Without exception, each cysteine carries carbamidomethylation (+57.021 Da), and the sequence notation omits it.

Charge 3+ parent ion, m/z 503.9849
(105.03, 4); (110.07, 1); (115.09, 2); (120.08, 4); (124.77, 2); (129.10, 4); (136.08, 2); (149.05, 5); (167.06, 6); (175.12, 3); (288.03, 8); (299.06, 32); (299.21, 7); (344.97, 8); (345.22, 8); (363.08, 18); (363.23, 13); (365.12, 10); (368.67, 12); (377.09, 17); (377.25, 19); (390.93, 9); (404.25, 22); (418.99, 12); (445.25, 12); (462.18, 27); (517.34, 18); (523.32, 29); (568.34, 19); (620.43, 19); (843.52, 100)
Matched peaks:
129.10: y1-H2O+
299.21: y3-H2O+
404.25: y4+
517.34: y5+
568.34: b6+
843.52: y9+
Ranked matches: {"LAGLNVVAAALLSGLK": 0.90}
Elemental formula: C69H124N18O19
Theoretical neutral mass: 1508.9290 Da
Mass error: +2.6 ppm
Backbone bonds with an ion: 4 of 15
Measured neutral mass: 1508.933 Da
Order not shown by the fragments: L1-V6, A8-L11, S13-K16

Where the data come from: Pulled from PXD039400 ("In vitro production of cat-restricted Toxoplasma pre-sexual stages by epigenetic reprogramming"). The study covers Homo sapiens and Toxoplasma gondii RH. The sample: strain: RH AP2XII-1 mAID / AP2XI-2 mAID; material: infected human foreskin fibroblast cells; genotype: AP2XII-1 and AP2XI-2 conditional double knockdown (auxin-inducible degron); treatment: indole-3-acetic acid (AP2 depletion); time: 48 h; medium: DMEM with 10% fetal bovine serum. Proteins were proteolysed with trypsin. Instrument: Q Exactive HF.